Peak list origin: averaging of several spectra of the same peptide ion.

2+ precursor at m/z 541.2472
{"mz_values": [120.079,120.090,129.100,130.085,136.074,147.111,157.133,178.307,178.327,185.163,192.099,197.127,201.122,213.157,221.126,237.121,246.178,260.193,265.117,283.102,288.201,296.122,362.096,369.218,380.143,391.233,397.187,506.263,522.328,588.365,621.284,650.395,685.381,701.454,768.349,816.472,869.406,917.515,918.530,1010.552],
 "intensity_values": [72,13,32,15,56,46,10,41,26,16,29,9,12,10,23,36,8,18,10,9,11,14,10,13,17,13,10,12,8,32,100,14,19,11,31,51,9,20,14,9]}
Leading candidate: Q(pyro)TTFN(deam)DMIK
Match probability: 99%
Close rivals: none
PTMs: cyclisation to pyroglutamate on Q1 and deamidation on N5
Chemical formula: C47H72N10O17S
Matched intensity: 41%
Bonds covered: 7 of 8
Source protein: Purine nucleoside phosphorylase DeoD-type (deoD, P0ABP8)
Position in protein: 219-227
Taxon: Escherichia coli
Order taken from the database: Q1-T2
Peak assignments: F immonium (120.08), y1-H2O (129.10), y1-NH3 (130.09), y1 (147.11), y2 (260.19), b3-H2O (296.12), N(deam)DM internal (362.10), y3 (391.23), y4 (506.26), y5 (621.28), y6 (768.35), y7 (869.41)

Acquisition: Sample: Escherichia coli. Fragmentation method: HCD.